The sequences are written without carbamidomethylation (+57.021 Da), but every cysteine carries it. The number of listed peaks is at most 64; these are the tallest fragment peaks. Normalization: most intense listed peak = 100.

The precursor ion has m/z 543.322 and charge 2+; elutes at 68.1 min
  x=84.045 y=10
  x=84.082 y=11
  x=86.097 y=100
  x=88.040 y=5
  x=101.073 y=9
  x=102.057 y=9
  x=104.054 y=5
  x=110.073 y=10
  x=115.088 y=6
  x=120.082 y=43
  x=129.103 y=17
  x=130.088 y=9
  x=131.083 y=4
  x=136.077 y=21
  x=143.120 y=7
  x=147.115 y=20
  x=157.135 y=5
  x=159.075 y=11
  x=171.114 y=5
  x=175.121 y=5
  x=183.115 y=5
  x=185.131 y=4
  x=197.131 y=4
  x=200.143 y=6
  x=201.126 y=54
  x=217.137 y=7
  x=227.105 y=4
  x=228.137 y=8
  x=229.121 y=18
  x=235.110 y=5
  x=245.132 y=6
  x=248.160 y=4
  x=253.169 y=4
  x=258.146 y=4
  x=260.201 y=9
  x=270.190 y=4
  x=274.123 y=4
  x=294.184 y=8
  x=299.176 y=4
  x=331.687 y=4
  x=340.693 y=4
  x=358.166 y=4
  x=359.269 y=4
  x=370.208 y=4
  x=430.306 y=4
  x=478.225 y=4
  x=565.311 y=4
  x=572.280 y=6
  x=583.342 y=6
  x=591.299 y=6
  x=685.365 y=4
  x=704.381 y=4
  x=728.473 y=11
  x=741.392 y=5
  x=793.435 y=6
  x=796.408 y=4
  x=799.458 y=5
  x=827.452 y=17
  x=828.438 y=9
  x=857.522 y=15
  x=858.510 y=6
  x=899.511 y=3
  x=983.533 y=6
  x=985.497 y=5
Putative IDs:
- DLEANLAVLK (99%)
Formula: C48H84N12O16
Calculated monoisotopic mass: 1084.6128 Da
Intensity explained: 54%
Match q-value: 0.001
Source protein: Eukaryotic translation initiation factor 3 subunit K (EIF3K, Q9UBQ5)
Residues: 43-52
Species: Homo sapiens
Neutral mass: 1084.629 Da
Cleavage: one end was not made by the enzyme
Interpreted peaks:
m/z 84.045: imm. E-18
m/z 84.082: imm. K-17
m/z 86.097: imm. L/I
m/z 88.040: a1
m/z 102.057: imm. E
m/z 129.103: y1-18
m/z 130.088: y1-17
m/z 143.120: int. AV-28
m/z 147.115: y1
m/z 157.135: int. LA-28
m/z 171.114: int. AV
m/z 185.131: int. LA
m/z 200.143: int. NL-28
m/z 201.126: a2
m/z 228.137: int. NL
m/z 229.121: b2
m/z 260.201: y2
m/z 299.176: int. ANL
m/z 358.166: b3
m/z 359.269: y3
m/z 430.306: y4
m/z 728.473: y7
m/z 857.522: y8

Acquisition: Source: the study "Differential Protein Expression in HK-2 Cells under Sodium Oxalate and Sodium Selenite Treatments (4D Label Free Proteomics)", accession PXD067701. The sample originates from Homo sapiens. Recorded for this sample: strain: HK-2; material: cells; treatment: sodium oxalate. For digestion, trypsin was used. MS instrument: Q Exactive | fragmentation: HCD.